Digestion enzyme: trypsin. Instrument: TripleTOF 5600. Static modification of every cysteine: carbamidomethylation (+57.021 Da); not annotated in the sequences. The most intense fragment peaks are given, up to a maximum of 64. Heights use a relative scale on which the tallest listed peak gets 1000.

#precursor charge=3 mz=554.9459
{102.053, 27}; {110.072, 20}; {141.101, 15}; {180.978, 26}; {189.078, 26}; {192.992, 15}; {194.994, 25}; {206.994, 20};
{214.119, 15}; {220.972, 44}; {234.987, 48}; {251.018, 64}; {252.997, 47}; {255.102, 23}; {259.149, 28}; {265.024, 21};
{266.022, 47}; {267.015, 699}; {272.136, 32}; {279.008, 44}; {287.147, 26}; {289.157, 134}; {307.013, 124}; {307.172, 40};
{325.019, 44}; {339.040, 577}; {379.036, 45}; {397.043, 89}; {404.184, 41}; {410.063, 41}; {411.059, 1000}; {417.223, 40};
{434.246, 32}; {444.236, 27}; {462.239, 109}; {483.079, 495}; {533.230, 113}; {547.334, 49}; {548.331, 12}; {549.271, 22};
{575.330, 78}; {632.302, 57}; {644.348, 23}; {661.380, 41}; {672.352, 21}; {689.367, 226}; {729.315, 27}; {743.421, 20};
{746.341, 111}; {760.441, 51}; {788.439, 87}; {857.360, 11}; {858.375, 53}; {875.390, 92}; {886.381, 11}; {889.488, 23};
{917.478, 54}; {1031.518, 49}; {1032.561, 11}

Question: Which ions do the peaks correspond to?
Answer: 289.157 y2 +NR; 404.184 y3 +D; 533.230 y4 +E; 632.302 y5 +V; 746.341 y6 +N; 875.390 y7 +E; 462.239 b4; 575.330 b5 +I; 689.367 b6 +N; 788.439 b7 +V; 917.478 b8 +E; 1031.518 b9 +N; 272.136 y2-17; 729.315 y6-17; 857.360 y7-18; 858.375 y7-17; 287.147 b2-17; 444.236 b4-18; 672.352 b6-17; 434.246 a4; 547.334 a5; 760.441 a7; 889.488 a8; 549.271 prec-17(3+); 102.053 immonium E

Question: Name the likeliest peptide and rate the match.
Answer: RFASINVENVEDNR
Assignment confidence: 0.99